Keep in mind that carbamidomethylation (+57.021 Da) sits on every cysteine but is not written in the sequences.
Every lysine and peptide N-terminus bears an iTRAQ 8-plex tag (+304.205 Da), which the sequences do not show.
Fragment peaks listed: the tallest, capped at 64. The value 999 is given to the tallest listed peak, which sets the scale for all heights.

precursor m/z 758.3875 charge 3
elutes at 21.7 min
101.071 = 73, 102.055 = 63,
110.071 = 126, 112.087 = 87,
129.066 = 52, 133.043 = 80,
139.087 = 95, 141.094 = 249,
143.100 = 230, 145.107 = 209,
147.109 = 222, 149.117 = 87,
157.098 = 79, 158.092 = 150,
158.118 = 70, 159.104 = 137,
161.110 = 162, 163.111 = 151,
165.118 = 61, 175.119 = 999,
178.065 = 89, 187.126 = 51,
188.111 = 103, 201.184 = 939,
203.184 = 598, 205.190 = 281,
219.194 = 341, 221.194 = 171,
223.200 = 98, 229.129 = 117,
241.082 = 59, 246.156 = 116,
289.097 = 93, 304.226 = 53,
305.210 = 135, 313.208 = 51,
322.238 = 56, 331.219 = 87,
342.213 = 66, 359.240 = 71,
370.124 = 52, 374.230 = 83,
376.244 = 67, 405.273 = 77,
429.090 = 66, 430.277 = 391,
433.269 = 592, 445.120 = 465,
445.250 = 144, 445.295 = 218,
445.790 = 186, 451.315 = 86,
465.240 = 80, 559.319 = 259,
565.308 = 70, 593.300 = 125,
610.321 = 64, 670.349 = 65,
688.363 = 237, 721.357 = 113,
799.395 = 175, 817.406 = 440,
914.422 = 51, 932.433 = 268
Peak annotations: 175.119 (y1 +R); 246.156 (y2 +A); 359.240 (y3 +L); 430.277 (y4 +A); 559.319 (y5 +E); 688.363 (y6 +E); 817.406 (y7 +E); 932.433 (y8 +D); 433.269 (b1 +Q); 593.300 (b2 +C); 721.357 (b3 +Q); 158.092 (y1-17); 229.129 (y2-17); 342.213 (y3-17); 670.349 (y6-18); 799.395 (y7-18); 914.422 (y8-18); 405.273 (a1); 565.308 (a2); 101.071 (imm Q); 102.055 (imm E); 112.087 (imm R-17); 133.043 (imm C(cam)); 305.210 (whole tag)
Top hit: QCQTSKDEEEALAR, probability 99%
Modifications: only the fixed ones
Molecular formula: C79[13C]14H157N27[15N]2O34S
Calculated monoisotopic mass: 2272.1579 Da
Precursor error: -7.6 ppm
Matched intensity: 43%
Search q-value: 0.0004
From protein: CWF19-like protein 1 (Cwf19l1, A6JHE9)
Location: 509-522
Precursor neutral mass: 2272.141 Da
Residues the ladder does not order: T4-K6

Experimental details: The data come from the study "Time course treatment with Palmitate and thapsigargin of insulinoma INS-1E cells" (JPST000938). Sampled organism(s): Rattus rattus. The sample: material: INS-1E insulinoma cells; strain: INS-1E. The proteins were cleaved with trypsin. Instrument: LTQ Orbitrap Velos (fragmentation by HCD).